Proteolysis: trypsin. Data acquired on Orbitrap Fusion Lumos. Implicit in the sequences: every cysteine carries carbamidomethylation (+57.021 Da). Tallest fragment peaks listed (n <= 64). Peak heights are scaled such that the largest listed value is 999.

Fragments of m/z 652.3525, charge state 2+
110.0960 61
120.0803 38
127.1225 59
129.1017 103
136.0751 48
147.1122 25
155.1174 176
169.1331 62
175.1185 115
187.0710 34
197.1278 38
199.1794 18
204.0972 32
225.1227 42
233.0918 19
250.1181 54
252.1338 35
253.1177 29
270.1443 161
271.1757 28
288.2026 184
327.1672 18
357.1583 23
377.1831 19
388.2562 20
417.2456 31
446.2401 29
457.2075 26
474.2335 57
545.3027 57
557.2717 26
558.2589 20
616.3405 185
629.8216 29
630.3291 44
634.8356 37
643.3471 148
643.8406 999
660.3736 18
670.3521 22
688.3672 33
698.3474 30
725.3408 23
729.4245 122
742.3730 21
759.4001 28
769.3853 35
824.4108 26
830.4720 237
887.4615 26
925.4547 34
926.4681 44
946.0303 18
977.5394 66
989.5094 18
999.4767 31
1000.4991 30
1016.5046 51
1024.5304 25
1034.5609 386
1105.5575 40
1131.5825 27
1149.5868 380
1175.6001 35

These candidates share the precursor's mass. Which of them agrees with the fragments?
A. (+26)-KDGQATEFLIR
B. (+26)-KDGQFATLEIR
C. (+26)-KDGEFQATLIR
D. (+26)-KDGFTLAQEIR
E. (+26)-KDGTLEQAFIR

D
Series b and y, matched ions: 9 for A, 11 for B, 9 for C, 18 for D and 10 for E.

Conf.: 0.90
Fragment matches:
643.8406 → p-17^2
1034.5609 → y9
1149.5868 → y10
830.4720 → y7
616.3405 → y5
288.2026 → y2
155.1174 → b1
270.1443 → b2
643.3471 → p-18^2
729.4245 → y6
175.1185 → y1
977.5394 → y8
127.1225 → a1
474.2335 → b4
545.3027 → y4
1016.5046 → b9
120.0803 → immonium F
252.1338 → b2-18
688.3672 → b6
999.4767 → b9-17
417.2456 → y3
446.2401 → a4
253.1177 → b2-17
759.4001 → b7
271.1757 → y2-17
1131.5825 → y10-18
887.4615 → b8
557.2717 → b5-18
457.2075 → b4-17
670.3521 → b6-18
742.3730 → b7-17
558.2589 → b5-17
660.3736 → a6
327.1672 → b3